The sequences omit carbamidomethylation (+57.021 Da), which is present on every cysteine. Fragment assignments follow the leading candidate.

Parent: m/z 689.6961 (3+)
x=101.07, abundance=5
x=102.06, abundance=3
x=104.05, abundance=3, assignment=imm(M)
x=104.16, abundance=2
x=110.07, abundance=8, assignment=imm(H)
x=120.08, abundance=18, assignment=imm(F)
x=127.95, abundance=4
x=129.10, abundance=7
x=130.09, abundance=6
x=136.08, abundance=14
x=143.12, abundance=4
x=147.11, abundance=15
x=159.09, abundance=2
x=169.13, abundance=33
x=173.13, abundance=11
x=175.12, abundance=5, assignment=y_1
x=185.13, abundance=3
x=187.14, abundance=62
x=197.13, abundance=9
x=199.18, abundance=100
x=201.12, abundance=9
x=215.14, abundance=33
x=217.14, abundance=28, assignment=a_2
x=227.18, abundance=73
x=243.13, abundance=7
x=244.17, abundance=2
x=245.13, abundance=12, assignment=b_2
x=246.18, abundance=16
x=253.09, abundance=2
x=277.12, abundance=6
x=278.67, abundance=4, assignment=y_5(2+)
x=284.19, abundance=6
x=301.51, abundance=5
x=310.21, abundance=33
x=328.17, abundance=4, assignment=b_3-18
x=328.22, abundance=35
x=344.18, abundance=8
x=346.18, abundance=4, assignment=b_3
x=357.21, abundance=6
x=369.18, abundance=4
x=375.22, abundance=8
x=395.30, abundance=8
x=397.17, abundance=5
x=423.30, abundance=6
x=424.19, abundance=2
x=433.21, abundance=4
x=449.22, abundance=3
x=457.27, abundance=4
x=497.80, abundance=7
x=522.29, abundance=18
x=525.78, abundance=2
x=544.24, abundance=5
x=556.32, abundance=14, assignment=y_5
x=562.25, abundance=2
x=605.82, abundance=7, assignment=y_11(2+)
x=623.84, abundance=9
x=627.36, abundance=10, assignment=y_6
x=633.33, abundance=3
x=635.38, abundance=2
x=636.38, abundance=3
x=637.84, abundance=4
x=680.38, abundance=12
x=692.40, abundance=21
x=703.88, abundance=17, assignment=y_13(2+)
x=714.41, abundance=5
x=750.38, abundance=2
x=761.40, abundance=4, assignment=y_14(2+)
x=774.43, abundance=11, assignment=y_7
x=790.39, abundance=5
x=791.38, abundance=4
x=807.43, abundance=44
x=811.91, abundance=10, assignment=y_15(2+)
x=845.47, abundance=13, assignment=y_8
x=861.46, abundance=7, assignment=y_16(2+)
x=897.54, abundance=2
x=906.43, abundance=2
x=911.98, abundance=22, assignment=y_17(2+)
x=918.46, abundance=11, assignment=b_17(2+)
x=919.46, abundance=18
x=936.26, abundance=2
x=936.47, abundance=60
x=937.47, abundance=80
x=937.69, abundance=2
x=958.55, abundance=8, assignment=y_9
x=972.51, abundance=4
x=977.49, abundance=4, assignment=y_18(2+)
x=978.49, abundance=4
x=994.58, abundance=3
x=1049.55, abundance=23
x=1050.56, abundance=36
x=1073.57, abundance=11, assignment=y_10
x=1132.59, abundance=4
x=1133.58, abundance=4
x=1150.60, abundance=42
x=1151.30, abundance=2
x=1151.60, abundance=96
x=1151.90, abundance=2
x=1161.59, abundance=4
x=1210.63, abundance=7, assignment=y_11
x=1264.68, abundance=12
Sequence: LMTVTDPVHDIAFAPNLGR (prob. 0.99)
Modifications: none; Chemical formula: C92H147N25O27S; Calculated mass: 2066.0619 Da; Error: +2.2 ppm; Matched intensity: 18%; Measured neutral mass: 2066.066 Da; Residues the ladder does not order: P7-V8, P15-L17

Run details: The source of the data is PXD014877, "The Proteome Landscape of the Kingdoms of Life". The sample: organism: Gallus gallus; fraction: high-pH fraction 7. Digestion: trypsin. Which instrument and fragmentation? Q Exactive and HCD.